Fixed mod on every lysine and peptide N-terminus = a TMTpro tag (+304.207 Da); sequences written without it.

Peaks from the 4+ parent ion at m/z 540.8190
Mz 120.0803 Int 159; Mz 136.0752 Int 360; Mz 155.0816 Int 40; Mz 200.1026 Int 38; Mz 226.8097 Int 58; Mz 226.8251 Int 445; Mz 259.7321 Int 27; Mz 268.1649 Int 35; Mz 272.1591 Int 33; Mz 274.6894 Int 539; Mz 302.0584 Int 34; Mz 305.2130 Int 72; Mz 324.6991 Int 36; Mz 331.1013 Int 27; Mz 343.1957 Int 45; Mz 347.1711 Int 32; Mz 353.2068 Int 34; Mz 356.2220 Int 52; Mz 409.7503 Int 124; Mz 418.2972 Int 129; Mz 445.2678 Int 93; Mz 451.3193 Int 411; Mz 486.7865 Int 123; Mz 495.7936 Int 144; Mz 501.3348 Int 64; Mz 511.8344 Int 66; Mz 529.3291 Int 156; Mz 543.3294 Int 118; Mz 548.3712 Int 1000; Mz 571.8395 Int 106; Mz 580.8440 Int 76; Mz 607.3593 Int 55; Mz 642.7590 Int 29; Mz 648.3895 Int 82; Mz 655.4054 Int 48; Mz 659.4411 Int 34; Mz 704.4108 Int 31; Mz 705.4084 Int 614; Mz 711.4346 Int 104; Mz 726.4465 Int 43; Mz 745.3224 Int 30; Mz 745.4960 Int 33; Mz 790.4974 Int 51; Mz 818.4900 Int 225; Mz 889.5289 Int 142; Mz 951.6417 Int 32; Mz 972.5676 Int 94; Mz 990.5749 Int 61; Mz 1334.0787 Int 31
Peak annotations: immonium F (120.0803) | immonium Y (136.0752) | int(GAA) (200.1026) | int(TLG) (272.1591) | y2++ (274.6894) | intact tag (305.2130) | int(GIAT) (343.1957) | int(GAAF) (347.1711) | y3++ (356.2220) | b1 (418.2972) | y1 (451.3193) | b2-H2O (501.3348) | y2 (548.3712) | b3 (648.3895) | b4 (705.4084) | y3 (711.4346) | a5 (790.4974) | b5 (818.4900) | b6 (889.5289) | b7-H2O (972.5676) | b7 (990.5749)
Putative peptide: LTEGIATLGAAFYPK
Conf.: high
Modifications: only the fixed ones | Precursor error: -0.9 ppm | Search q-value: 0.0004 | Precursor neutral mass: 2159.247 Da | Residues whose order the peaks leave open: T2-E3, L8-F12

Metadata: For digestion, trypsin was used. The instrument used was Orbitrap Fusion Lumos.